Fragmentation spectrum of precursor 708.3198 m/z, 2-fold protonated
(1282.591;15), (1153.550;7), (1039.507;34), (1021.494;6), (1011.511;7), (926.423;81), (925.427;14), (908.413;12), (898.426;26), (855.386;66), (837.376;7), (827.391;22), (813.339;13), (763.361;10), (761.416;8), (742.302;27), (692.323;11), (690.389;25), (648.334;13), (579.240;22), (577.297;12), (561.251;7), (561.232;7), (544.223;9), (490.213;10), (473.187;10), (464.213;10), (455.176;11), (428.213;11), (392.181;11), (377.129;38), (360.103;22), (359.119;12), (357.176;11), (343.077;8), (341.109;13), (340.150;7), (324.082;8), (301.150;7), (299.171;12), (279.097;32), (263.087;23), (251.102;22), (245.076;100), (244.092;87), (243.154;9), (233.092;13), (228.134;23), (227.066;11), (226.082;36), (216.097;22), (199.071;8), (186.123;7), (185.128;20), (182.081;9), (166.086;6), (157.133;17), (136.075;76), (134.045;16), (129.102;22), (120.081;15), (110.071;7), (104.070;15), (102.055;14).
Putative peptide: YDGKDYIALNED 50% or YDGKDYLALNED 50%
These differ only by I and L, which have the same mass.
Observed mass: 1414.625 Da
Peak assignments (best match): y1 = 134.045, y2 = 263.087, y3 = 377.129, y4 = 490.213, y5 = 561.251, b2 = 279.097, b4 = 464.213, b5 = 579.240, b6 = 742.302, b7 = 855.386, b8 = 926.423, b9 = 1039.507, b10 = 1153.550, b11 = 1282.591, y2-H2O = 245.076, y3-H2O = 359.119, y3-NH3 = 360.103, y4-NH3 = 473.187, y5-NH3 = 544.223, b5-H2O = 561.232, b7-H2O = 837.376, b8-H2O = 908.413, b9-H2O = 1021.494, a2 = 251.102, a7 = 827.391, a8 = 898.426, a9 = 1011.511, int IA-CO = 157.133, int IA = 185.128, int GK = 186.123, int NE-CO = 216.097, int NE-H2O = 226.082, int LN = 228.134, int NE = 244.092, int ALN = 299.171, int DGK = 301.150, int LNE = 357.176, int DYI = 392.181, int ALNE = 428.213, imm. E = 102.055, imm. Y = 136.075

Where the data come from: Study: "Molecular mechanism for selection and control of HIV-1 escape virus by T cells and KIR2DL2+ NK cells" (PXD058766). Organisms in this study: Homo sapiens and Human immunodeficiency virus 1. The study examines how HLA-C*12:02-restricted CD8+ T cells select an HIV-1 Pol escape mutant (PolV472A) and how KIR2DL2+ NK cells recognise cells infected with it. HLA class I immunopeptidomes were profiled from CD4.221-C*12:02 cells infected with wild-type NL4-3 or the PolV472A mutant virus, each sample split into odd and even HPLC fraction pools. The peptides were not produced by a protease digestion step. MS instrument: Q Exactive HF.